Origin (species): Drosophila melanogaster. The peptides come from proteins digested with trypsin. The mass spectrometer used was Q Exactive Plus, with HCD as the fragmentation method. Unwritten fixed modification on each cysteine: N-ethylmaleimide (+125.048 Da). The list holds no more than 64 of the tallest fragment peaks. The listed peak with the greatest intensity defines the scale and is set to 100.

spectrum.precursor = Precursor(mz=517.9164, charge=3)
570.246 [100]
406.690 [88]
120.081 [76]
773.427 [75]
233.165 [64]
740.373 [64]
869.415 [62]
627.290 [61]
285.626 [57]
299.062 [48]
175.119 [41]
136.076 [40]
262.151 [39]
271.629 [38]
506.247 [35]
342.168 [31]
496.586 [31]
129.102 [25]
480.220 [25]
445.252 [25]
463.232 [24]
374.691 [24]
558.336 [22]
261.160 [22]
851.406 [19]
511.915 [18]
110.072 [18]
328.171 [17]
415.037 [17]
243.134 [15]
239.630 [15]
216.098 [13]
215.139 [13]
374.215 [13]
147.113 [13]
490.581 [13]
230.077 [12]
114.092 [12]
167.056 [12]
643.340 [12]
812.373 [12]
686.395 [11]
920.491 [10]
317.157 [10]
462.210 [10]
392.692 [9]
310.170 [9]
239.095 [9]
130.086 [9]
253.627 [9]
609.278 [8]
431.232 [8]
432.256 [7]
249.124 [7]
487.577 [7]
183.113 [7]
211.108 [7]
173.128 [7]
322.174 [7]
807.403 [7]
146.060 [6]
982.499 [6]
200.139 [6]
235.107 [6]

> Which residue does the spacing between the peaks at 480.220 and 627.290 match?
Spacing 147.070 -> phenylalanine (F), residue mass 147.068.

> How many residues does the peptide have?
It has 11 residues.

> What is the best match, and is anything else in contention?
M[+15.9949]REHLELFW[+31.9898]SR 90%

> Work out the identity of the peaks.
{"Imm-H": 110.07, "Imm-F": 120.08, "y1+": 175.12, "internal LE-CO": 215.14, "internal LF-CO": 233.17, "internal LE": 243.13, "internal LF": 261.16, "y2+": 262.15, "b4++": 285.63, "b5++": 342.17, "b6++": 406.69, "y3-H2O+": 462.21, "b7++": 463.23, "y3+": 480.22, "parent-CH4SO+++": 496.59, "b4-CH4SO+": 506.25, "parent-H2O+++": 511.92, "b4+": 570.25, "y4-H2O+": 609.28, "y4+": 627.29, "y5+": 740.37, "b6+": 812.37, "y6-H2O+": 851.41, "y6+": 869.42, "y7+": 982.50}

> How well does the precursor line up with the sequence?
The theoretical m/z is 517.9173, which gives an error of -1.7 ppm.

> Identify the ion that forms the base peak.
The annotation at m/z 570.246 is b4+, which stands for the first 4 residues (MREH), charge 1+.